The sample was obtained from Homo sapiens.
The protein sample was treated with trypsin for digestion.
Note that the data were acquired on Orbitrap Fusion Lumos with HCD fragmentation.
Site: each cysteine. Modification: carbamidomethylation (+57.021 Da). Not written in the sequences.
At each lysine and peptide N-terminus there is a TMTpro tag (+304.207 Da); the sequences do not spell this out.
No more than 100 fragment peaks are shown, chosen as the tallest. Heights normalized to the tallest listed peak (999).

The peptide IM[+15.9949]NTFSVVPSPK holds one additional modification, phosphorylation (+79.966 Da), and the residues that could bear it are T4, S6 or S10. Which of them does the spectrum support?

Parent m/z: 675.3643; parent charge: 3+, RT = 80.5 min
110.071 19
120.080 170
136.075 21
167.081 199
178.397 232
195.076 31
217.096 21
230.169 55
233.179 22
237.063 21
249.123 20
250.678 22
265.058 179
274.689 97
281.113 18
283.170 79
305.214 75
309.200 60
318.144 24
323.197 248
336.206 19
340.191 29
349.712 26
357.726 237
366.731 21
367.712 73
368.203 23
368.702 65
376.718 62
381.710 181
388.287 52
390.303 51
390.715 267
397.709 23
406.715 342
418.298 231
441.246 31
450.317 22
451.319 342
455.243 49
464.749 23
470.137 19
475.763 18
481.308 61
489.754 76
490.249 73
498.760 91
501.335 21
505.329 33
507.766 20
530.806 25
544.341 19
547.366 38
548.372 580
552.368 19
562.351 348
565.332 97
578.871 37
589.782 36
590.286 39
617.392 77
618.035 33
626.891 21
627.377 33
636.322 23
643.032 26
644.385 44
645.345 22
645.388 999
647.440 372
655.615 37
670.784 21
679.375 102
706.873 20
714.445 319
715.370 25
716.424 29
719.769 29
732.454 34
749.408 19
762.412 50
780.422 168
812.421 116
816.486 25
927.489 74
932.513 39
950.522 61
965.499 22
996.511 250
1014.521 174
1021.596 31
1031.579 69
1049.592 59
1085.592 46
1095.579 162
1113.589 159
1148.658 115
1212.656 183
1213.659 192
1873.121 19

Ion evidence (y4++ at 406.715, b6+ at 1014.521 and b8+ at 1212.656) fits S10, not S6. The fragment evidence, y4++ at 406.715, b6+ at 1014.521 and b8+ at 1212.656, agrees with S10 but not with T4. It is on S10, making the peptide IM[+15.9949]NTFSVVPS[+79.9663]PK.

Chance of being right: 0.99
Ion assignments:
| m/z | ion |
|---|---|
| 548.372 | y2+ |
| 406.715 | y4++ |
| 451.319 | y1+ |
| 714.445 | y4-H3PO4+ |
| 996.511 | b6-H2O+ |
| 357.726 | y4-H3PO4++ |
| 418.298 | b1+ |
| 1213.659 | b8+ iso1 |
| 1212.656 | b8+ |
| 265.058 | internal PS[+79.9663] |
| 1014.521 | b6+ |
| 120.080 | imm. F |
| 780.422 | b4+ |
| 1095.579 | b7-H2O+ |
| 1113.589 | b7+ |
| 812.421 | y4+ |
| 1148.658 | b8-CH4SO+ |
| 679.375 | b3+ |
| 565.332 | b2+ |
| 274.689 | y2++ |
| 617.392 | y3-H3PO4+ |
| 305.214 | cleaved tag |
| 927.489 | b5+ |
| 950.522 | b6-CH4SO+ |
| 309.200 | y3-H3PO4++ |
| 1049.592 | b7-CH4SO+ |
| 390.303 | a1+ |
| 762.412 | b4-H2O+ |
| 1085.592 | a7+ |
| 716.424 | b4-CH4SO+ |
| 715.370 | y3+ |
| 397.709 | y4-H2O++ |
| 501.335 | b2-CH4SO+ |
| 237.063 | internal PS[+79.9663]-CO |
| 249.123 | internal TF |